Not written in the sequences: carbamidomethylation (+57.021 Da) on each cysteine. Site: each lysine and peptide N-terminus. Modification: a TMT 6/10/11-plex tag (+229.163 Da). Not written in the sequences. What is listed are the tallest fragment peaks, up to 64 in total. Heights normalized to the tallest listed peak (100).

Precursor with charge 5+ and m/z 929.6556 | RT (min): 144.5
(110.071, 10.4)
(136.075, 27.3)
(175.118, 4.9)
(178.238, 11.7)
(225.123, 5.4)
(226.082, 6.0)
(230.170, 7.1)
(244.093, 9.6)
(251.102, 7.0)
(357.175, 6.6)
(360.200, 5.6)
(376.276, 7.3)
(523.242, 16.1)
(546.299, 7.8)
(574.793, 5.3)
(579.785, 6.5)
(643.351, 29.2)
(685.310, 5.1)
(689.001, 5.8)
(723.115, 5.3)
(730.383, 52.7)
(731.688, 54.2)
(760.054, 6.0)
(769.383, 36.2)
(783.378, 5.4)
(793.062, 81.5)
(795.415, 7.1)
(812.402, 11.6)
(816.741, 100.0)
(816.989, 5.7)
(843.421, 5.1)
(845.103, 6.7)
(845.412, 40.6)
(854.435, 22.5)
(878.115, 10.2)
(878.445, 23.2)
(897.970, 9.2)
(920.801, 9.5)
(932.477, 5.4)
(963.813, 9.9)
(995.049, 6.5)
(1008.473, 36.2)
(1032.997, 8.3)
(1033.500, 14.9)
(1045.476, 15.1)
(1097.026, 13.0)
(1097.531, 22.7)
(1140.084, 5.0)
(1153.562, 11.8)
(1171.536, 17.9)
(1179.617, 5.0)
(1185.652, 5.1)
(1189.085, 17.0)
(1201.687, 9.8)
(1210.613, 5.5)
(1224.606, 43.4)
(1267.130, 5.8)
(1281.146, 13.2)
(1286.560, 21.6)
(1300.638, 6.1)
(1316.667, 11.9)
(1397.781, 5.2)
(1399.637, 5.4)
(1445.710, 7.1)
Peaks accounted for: 175.118 y1 +R | 360.200 y3 +NA | 546.299 y5 +SV | 643.351 y6 +P | 730.383 y7 +S | 845.412 y8 +D | 1008.473 y9 +Y | 1171.536 y10 +Y | 1286.560 y11 +D | 1399.637 y12 +L | 843.421 b5 | 1045.476 b7 +SD | 523.242 b7++ | 579.785 b8++ +L | 1300.638 b10 +AA | 783.378 b12++ +HQ | 1032.997 b16++ | 689.001 b16+++ | 1097.026 b17++ +Q | 731.688 b17+++ | 1153.562 b18++ +I | 769.383 b18+++ | 1189.085 b19++ +A | 793.062 b19+++ | 1224.606 b20++ +A | 816.741 b20+++ | 1281.146 b21++ +I | 854.435 b21+++ | 1316.667 b22++ +A | 878.115 b22+++ | 920.801 b23+++ +Q | 963.813 b24+++ +E | 244.093 internal QD | 357.175 internal VEQ | 110.071 H immonium | 136.075 Y immonium | 230.170 tag ion | 878.445 b22+++ isotope | 1033.500 b16++ isotope | 1097.531 b17++ isotope
Match: HEAFESDLAAHQDRVEQIAAIAQELNELDYYDSPSVNAR
Confidence in the match: 0.99
Elemental formula: C198[13C]4H308N55[15N]O70 | Precursor error: +1.1 ppm | Source protein: Actinin alpha 1 (ACTN1, A0ABI8ADT8) | Protein positions: 446-484 | Taxon: Felis catus

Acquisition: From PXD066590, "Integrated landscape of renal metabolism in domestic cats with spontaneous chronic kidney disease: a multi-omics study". Derived from Felis catus. The sample: material: kidney medulla. Proteins were digested with trypsin. Mass spectrometer: Orbitrap Fusion Lumos.